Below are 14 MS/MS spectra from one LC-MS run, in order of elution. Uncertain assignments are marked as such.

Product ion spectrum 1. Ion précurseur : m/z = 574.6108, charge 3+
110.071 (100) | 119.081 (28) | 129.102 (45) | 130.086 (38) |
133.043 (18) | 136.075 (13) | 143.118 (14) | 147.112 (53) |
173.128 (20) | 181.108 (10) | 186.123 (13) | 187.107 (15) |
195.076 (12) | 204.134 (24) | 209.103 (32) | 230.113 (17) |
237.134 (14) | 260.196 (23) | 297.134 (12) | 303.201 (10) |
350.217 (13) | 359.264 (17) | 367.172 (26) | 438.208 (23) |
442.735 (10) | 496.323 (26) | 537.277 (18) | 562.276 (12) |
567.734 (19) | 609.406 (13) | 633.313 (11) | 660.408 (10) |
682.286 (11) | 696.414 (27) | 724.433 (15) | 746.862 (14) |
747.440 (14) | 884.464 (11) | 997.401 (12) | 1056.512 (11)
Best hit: TQHAVEGDC[Carbamidomethyl]DIHVLK (prob. 0.99)
Mods: carbamidomethylation on C9; Molecular formula: C72H116N22O25S; Theoretical neutral mass: 1720.8203 Da; Error: -5.6 ppm; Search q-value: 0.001; Cleavage: one end was not made by the enzyme; Stretches of unproven order: T1-Q2, G7-D8
Assigned peaks: [(147.112, "y(1) +K"), (260.196, "y(2) +L"), (359.264, "y(3) +V"), (496.323, "y(4) +H"), (609.406, "y(5) +I"), (724.433, "y(6) +D"), (884.464, "y(7) +C[Carbamidomethyl]"), (442.735, "y(7)^2"), (1056.512, "y(9) +GD"), (746.862, "y(13)^2"), (230.113, "b(2) +TQ"), (367.172, "b(3) +H"), (438.208, "b(4) +A"), (537.277, "b(5) +V"), (682.286, "b(12)^2"), (129.102, "y(1)-H2O"), (130.086, "y(1)-NH3"), (181.108, "HA-CO internal"), (209.103, "HA internal"), (237.134, "HV internal"), (350.217, "IHV internal"), (110.071, "immonium H"), (133.043, "immonium C(cam)")]

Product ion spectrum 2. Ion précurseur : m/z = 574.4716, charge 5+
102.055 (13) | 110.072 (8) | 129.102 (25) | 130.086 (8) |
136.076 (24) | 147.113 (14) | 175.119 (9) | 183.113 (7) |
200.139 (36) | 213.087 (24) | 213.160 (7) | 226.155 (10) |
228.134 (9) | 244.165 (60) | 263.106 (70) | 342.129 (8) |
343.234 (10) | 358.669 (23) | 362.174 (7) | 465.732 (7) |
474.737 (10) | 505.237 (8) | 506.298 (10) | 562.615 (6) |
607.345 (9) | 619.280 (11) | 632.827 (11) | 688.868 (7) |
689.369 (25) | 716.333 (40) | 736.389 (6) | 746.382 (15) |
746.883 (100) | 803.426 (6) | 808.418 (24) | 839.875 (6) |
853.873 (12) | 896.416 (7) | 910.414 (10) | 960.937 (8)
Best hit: NSSLC[Carbamidomethyl]ALC[Carbamidomethyl]IGSEKGTGKEC[Carbamidomethyl]VPNSNER with an M+1 precursor (prob. 0.55)
Assigned peaks: [(175.119, "y(1) +R"), (505.237, "y(4) +SNE"), (619.280, "y(5) +N"), (716.333, "y(6) +P"), (358.669, "y(6)^2"), (896.416, "y(16)^2"), (102.055, "immonium E")]

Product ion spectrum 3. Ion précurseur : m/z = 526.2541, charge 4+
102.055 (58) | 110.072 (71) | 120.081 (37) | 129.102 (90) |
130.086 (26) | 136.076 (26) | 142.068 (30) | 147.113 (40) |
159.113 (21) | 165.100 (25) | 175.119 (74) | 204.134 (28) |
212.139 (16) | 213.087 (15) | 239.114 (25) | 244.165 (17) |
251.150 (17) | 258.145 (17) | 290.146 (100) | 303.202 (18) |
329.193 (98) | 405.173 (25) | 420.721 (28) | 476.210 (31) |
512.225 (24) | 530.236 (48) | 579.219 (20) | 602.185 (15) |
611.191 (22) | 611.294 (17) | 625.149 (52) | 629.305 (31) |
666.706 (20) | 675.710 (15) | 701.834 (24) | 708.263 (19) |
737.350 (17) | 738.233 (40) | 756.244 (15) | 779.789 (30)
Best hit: HTFSGVAS[Dehydrated]VESSSGEAFHVGK (prob. 0.05) or HTFSGVASVES[Dehydrated]SSGEAFHVGK (prob. 0.05) or HTFSGVASVESS[Dehydrated]SGEAFHVGK (prob. 0.05) or HTFSGVASVESSS[Dehydrated]GEAFHVGK (prob. 0.05)
The peaks do not settle the modification site.
Assigned peaks for the first candidate: [(147.113, "y(1) +K"), (204.134, "y(2) +G"), (303.202, "y(3) +V"), (701.834, "y(14)^2"), (737.350, "y(15)^2 +A"), (239.114, "b(2) +HT"), (530.236, "b(5) +FSG"), (629.305, "b(6) +V"), (129.102, "y(1)-H2O"), (130.086, "y(1)-NH3"), (512.225, "b(5)-H2O"), (611.294, "b(6)-H2O"), (102.055, "immonium E"), (110.072, "immonium H"), (120.081, "immonium F")]

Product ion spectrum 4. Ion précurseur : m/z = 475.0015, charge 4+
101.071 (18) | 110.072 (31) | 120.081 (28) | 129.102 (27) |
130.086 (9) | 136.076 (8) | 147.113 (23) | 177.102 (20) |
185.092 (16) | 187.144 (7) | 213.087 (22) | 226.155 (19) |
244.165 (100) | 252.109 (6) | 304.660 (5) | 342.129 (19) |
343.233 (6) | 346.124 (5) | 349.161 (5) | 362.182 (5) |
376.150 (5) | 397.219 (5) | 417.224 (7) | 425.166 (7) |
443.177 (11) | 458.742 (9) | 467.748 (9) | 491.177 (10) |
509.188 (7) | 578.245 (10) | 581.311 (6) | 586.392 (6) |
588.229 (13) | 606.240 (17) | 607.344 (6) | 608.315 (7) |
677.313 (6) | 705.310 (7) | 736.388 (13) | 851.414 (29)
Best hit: GFQHLLHTLNQPNHQL (prob. 0.80)
Assigned peaks: [(397.219, "y(3) +HQL"), (608.315, "y(5) +PN"), (304.660, "y(5)^2"), (417.224, "b(7)^2"), (467.748, "b(8)^2 +T"), (581.311, "b(10)^2 +LN"), (458.742, "b(8)-H2O^2"), (177.102, "a(2)"), (349.161, "PNH internal"), (101.071, "immonium Q"), (110.072, "immonium H"), (120.081, "immonium F")]

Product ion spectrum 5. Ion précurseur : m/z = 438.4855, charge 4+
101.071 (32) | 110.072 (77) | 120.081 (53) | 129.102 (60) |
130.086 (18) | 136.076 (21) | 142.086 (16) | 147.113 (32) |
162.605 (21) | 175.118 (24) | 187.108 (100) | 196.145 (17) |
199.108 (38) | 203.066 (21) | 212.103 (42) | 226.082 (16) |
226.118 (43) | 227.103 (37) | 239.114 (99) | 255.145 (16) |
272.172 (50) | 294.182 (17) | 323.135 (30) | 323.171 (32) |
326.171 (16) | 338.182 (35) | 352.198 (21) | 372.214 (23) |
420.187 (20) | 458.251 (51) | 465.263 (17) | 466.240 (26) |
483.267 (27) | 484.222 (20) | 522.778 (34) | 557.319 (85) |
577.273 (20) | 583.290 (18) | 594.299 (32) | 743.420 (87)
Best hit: HTLNQIDSVK[Carboxymethyl]VWPR (prob. 0.75)
Assigned peaks: [(175.118, "y(1) +R"), (272.172, "y(2) +P"), (458.251, "y(3) +W"), (557.319, "y(4) +V"), (743.420, "y(5) +K[Carboxymethyl]"), (372.214, "y(5)^2"), (465.263, "y(7)^2 +SV"), (522.778, "y(8)^2 +D"), (239.114, "b(2) +HT"), (352.198, "b(3) +L"), (466.240, "b(4) +N"), (594.299, "b(5) +Q"), (255.145, "y(2)-NH3"), (577.273, "b(5)-NH3"), (187.108, "SV internal"), (203.066, "DS internal"), (101.071, "immonium Q"), (110.072, "immonium H")]

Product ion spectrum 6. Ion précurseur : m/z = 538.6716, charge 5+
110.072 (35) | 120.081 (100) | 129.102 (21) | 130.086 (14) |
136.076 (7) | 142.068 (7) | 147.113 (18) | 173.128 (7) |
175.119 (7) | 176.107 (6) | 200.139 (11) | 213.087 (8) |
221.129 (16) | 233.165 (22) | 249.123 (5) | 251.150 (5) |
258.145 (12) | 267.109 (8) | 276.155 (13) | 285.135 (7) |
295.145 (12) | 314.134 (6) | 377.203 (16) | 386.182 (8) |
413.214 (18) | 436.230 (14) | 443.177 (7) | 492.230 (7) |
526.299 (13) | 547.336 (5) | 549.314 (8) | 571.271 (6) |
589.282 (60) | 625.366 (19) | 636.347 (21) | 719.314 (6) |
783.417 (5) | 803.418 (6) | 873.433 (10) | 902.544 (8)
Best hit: TPM[Oxidation]RSSSSWSGC[Carbamidomethyl]VLLVPPPKNDEK with an M+1 precursor (prob. 0.45) or TPMRSSSSW[Oxidation]SGC[Carbamidomethyl]VLLVPPPKNDEK with an M+1 precursor (prob. 0.10)
The peaks do not settle the modification site.
Assigned peaks for the first candidate: [(147.113, "y(1) +K"), (276.155, "y(2) +E"), (625.366, "y(11)^2"), (783.417, "y(14)^2 +GC[Carbamidomethyl]V"), (589.282, "b(5)"), (295.145, "b(5)^2"), (129.102, "y(1)-H2O"), (130.086, "y(1)-NH3"), (258.145, "y(2)-H2O"), (571.271, "b(5)-H2O")]

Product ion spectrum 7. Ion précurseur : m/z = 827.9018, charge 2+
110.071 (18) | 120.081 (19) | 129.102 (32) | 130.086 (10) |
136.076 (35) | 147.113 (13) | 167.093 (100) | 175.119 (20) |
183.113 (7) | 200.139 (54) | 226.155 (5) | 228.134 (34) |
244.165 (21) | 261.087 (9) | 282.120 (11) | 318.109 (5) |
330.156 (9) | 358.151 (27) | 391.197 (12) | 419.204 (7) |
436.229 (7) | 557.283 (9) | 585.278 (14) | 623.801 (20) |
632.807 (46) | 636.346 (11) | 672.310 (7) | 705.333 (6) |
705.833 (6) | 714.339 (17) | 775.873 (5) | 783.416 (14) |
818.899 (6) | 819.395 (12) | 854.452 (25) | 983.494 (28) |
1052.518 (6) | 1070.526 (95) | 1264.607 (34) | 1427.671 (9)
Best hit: NLYH[Carbamidomethyl]SEAFSINFR (prob. 0.90)
Mods: carbamidomethylation on H4; Molecular formula: C75H107N21O22; Theoretical neutral mass: 1653.7900 Da; Error: -0.5 ppm; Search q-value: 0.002; Stretches of unproven order: N1-L2, S9-I10, N11-F12
Assigned peaks: [(175.119, "y(1) +R"), (436.229, "y(3) +NF"), (636.346, "y(5) +SI"), (783.416, "y(6) +F"), (854.452, "y(7) +A"), (983.494, "y(8) +E"), (1070.526, "y(9) +S"), (1264.607, "y(10) +H[Carbamidomethyl]"), (632.807, "y(10)^2"), (1427.671, "y(11) +Y"), (714.339, "y(11)^2"), (228.134, "b(2) +NL"), (391.197, "b(3) +Y"), (585.278, "b(4) +H[Carbamidomethyl]"), (672.310, "b(5) +S"), (419.204, "y(3)-NH3"), (1052.518, "y(9)-H2O"), (623.801, "y(10)-H2O^2"), (705.333, "y(11)-H2O^2"), (200.139, "a(2)"), (557.283, "a(4)"), (818.899, "precursor-H2O^2"), (819.395, "precursor-NH3^2"), (282.120, "H[Carbamidomethyl]S internal"), (330.156, "YH[Carbamidomethyl]-CO internal"), (358.151, "YH[Carbamidomethyl] internal"), (110.071, "immonium H"), (120.081, "immonium F"), (136.076, "immonium Y"), (705.833, "y(11)-H2O^2 iso1")]

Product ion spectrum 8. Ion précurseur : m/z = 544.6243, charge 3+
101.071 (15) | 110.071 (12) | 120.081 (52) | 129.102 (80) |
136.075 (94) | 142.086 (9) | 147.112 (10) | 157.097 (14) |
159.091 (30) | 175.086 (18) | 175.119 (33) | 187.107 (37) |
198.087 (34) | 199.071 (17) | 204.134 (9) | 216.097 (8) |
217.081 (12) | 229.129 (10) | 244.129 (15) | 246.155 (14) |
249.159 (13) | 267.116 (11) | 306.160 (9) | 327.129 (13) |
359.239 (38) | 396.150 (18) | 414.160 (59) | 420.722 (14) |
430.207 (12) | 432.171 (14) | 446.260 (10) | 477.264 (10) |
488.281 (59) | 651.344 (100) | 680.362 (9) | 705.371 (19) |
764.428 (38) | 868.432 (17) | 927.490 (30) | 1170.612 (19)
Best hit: KFWGK[Carboxymethyl]YLYEIAR (prob. 0.65) or K[Carboxymethyl]FWGKYLYEIAR (prob. 0.05)
The peaks do not settle the modification site.
Assigned peaks for the first candidate: [(175.119, "y(1) +R"), (246.155, "y(2) +A"), (359.239, "y(3) +I"), (488.281, "y(4) +E"), (651.344, "y(5) +Y"), (764.428, "y(6) +L"), (927.490, "y(7) +Y"), (1170.612, "y(9) +GK[Carboxymethyl]"), (705.371, "b(5)"), (868.432, "b(6) +Y"), (229.129, "y(2)-NH3"), (244.129, "GK[Carboxymethyl] internal"), (430.207, "WGK[Carboxymethyl] internal"), (120.081, "immonium F"), (136.075, "immonium Y"), (159.091, "immonium W")]

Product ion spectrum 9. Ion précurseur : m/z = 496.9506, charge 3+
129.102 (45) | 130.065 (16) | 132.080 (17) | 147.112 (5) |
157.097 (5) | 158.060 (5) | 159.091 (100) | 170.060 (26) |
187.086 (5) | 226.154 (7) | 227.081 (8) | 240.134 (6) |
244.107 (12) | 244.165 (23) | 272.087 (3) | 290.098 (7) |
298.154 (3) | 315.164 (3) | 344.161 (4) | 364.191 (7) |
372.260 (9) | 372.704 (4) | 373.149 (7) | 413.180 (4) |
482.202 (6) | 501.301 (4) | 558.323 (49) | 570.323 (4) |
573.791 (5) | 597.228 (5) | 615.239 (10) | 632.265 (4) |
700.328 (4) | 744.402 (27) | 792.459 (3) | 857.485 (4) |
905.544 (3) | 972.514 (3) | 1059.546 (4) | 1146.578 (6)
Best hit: LNNELLAKFLE[Carbamidomethyl]K (prob. 0.20) or LNNELLAK[Carbamidomethyl]FLEK (prob. 0.15)
The peaks do not settle the modification site.
Assigned peaks for the first candidate: [(147.112, "y(1) +K"), (792.459, "y(6)"), (905.544, "y(7) +L"), (129.102, "y(1)-H2O"), (315.164, "y(2)-H2O"), (501.301, "y(8)-NH3^2"), (570.323, "b(10)-NH3^2")]

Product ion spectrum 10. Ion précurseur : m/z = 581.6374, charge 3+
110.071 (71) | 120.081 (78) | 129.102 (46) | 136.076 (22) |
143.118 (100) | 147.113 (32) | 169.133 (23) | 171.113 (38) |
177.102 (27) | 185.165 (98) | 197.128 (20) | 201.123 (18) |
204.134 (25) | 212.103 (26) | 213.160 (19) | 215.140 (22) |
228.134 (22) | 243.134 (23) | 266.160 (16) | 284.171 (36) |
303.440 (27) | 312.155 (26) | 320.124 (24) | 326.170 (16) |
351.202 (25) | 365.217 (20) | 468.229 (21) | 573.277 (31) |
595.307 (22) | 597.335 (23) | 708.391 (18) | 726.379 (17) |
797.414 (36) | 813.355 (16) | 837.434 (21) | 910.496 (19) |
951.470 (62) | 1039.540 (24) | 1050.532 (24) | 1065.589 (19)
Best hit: GLGFN[Deamidated]LTELAEAEIHK (prob. 0.85)
Mods: deamidation on N5; Molecular formula: C78H123N19O26; Theoretical neutral mass: 1741.8887 Da; Error: +1.0 ppm; Stretches of unproven order: G1-L2, F4-T7, A12-I14
Assigned peaks: [(147.113, "y(1) +K"), (284.171, "y(2) +H"), (597.335, "y(5) +AEI"), (726.379, "y(6) +E"), (797.414, "y(7) +A"), (910.496, "y(8) +L"), (1039.540, "y(9) +E"), (171.113, "b(2) +GL"), (228.134, "b(3) +G"), (129.102, "y(1)-H2O"), (266.160, "y(2)-H2O"), (143.118, "a(2)"), (320.124, "GFN[Deamidated] internal"), (110.071, "immonium H"), (120.081, "immonium F")]

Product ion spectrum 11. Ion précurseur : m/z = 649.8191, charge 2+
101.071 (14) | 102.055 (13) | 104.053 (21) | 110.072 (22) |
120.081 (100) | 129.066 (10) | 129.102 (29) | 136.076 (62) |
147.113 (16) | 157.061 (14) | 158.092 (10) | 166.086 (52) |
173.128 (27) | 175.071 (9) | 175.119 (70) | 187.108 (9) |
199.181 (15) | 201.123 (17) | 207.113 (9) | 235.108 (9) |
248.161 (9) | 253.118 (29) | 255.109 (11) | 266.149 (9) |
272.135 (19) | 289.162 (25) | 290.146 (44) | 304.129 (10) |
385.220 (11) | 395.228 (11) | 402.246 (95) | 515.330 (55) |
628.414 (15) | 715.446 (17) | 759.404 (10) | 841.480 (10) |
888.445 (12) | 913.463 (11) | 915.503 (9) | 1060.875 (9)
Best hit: FPSVSLQEASSF (prob. 0.85)
Mods: none; Molecular formula: C59H87N13O20; Theoretical neutral mass: 1297.6190 Da; Error: +3.6 ppm; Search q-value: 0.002; Cleavage: one end was not made by the enzyme; Stretches of unproven order: F1-Q7, A9-S10
Assigned peaks: [(166.086, "y(1) +F"), (253.118, "y(2) +S"), (759.404, "b(7)"), (888.445, "b(8) +E"), (235.108, "y(2)-H2O"), (101.071, "immonium Q"), (102.055, "immonium E"), (120.081, "immonium F")]

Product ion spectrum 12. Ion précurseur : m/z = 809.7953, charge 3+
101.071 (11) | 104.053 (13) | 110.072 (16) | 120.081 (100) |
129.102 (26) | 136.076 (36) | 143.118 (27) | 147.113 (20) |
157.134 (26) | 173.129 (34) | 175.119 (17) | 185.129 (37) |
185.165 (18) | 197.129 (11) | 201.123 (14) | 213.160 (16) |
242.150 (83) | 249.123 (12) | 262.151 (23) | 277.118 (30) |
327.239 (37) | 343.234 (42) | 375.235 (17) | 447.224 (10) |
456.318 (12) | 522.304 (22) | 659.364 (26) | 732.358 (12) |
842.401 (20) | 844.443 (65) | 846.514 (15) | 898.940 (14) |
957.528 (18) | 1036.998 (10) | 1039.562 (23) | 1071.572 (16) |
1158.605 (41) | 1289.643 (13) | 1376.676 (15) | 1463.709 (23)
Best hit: VLLMRPEAELSAATVYNLLPVK (prob. 0.90)
Mods: none; Molecular formula: C111H187N27O31S; Theoretical neutral mass: 2426.3607 Da; Error: +1.4 ppm; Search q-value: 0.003; Cleavage: one end was not made by the enzyme; Stretches of unproven order: V1-L2, L3-E9, L10-V15, Y16-L18, P20-V21
Assigned peaks: [(147.113, "y(1) +K"), (343.234, "y(3) +PV"), (456.318, "y(4) +L"), (846.514, "y(7) +YNL"), (213.160, "b(2) +VL"), (1039.562, "b(9)"), (129.102, "y(1)-H2O"), (185.165, "a(2)"), (104.053, "immonium M"), (136.076, "immonium Y")]

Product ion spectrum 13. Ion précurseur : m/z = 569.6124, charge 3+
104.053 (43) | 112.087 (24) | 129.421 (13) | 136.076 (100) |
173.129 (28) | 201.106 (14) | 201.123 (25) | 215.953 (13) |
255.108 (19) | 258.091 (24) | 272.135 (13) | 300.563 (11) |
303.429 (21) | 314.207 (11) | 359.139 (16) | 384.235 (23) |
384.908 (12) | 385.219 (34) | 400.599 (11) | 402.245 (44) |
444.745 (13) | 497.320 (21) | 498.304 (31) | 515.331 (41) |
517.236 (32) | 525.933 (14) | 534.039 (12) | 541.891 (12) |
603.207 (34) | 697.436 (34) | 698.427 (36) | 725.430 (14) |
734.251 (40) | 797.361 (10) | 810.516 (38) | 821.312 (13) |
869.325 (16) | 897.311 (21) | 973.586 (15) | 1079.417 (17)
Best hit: MPC[Carbamidomethyl]TEDYLS[Dehydrated]LILNR (prob. 0.40)
Assigned peaks: [(402.245, "y(3) +LNR"), (515.331, "y(4) +I"), (697.436, "y(6) +S[Dehydrated]L"), (810.516, "y(7) +L"), (973.586, "y(8) +Y"), (525.933, "y(13)^3"), (734.251, "b(6)"), (897.311, "b(7) +Y"), (1079.417, "b(9) +LS[Dehydrated]"), (272.135, "y(2)-NH3"), (384.235, "y(3)-H2O"), (385.219, "y(3)-NH3"), (497.320, "y(4)-H2O"), (498.304, "y(4)-NH3"), (201.106, "a(2)"), (258.091, "PC[Carbamidomethyl] internal"), (359.139, "PC[Carbamidomethyl]T internal"), (603.207, "PC[Carbamidomethyl]TED internal"), (104.053, "immonium M"), (112.087, "immonium R-NH3"), (136.076, "immonium Y")]

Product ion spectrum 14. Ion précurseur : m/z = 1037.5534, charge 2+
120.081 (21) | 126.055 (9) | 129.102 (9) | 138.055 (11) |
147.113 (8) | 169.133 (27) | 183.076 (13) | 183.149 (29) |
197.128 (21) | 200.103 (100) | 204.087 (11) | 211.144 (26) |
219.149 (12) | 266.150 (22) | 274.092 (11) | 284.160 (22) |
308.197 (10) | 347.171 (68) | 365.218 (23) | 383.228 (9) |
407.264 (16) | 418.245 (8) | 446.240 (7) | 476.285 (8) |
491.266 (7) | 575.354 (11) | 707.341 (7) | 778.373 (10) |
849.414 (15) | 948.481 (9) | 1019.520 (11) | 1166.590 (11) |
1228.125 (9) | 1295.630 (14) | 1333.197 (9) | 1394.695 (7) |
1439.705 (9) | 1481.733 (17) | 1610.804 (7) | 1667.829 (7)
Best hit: PLPVSVSVEFAVAATDC[Carbamidomethyl]IAK (prob. 0.99)
Mods: carbamidomethylation on C17; Molecular formula: C93H152N22O29S; Theoretical neutral mass: 2073.0816 Da; Error: +5.1 ppm; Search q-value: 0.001; Cleavage: one end was not made by the enzyme; Stretches of unproven order: P1-L2, S5-V6, T15-D16, C17-A19
Assigned peaks: [(147.113, "y(1) +K"), (491.266, "y(4) +C[Carbamidomethyl]IA"), (707.341, "y(6) +TD"), (778.373, "y(7) +A"), (849.414, "y(8) +A"), (948.481, "y(9) +V"), (1019.520, "y(10) +A"), (1166.590, "y(11) +F"), (1295.630, "y(12) +E"), (1394.695, "y(13) +V"), (1481.733, "y(14) +S"), (1667.829, "y(16) +SV"), (211.144, "b(2) +PL"), (308.197, "b(3) +P"), (407.264, "b(4) +V"), (129.102, "y(1)-H2O"), (476.285, "b(5)-H2O"), (575.354, "b(6)-H2O"), (183.149, "a(2)"), (266.150, "PVS-H2O internal"), (284.160, "PVS internal"), (383.228, "PVSV internal"), (120.081, "immonium F")]

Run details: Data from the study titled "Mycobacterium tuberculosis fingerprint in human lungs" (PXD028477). The study's record names Homo sapiens and Mycobacterium tuberculosis H37Rv. Sample details: material: exhaled breath condensate; extract: total protein, trypsin digest. Enzyme used for proteolysis: trypsin. Data acquired on Q Exactive HF-X.